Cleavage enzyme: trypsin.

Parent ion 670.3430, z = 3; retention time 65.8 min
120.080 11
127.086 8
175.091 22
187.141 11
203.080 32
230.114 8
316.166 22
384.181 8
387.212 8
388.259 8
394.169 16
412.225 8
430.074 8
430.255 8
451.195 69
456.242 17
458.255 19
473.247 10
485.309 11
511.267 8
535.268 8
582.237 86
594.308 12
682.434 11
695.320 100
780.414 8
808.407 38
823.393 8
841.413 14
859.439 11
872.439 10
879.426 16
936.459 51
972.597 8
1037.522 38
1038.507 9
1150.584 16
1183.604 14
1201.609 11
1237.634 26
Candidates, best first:
* AMLAANSLSLTGALLMGC[+57.0215]SK [99%]
PTMs: carbamidomethylation on C18 | Elemental formula: C84H149N23O27S3 | Calculated mass: 2008.0155 Da | Precursor error: -4.2 ppm | Intensity explained: 70% | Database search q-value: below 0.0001
Explained peaks: 175.091 = a2, 230.114 = internal-TGA, 316.166 = b3, 387.212 = b4, 394.169 = y3, 451.195 = y4, 582.237 = y5, 695.320 = y6, 808.407 = y7, 841.413 = b9-H2O, 859.439 = b9, 879.426 = y8, 936.459 = y9, 1037.522 = y10, 1150.584 = y11, 1183.604 = b13-H2O, 1201.609 = b13, 1237.634 = y12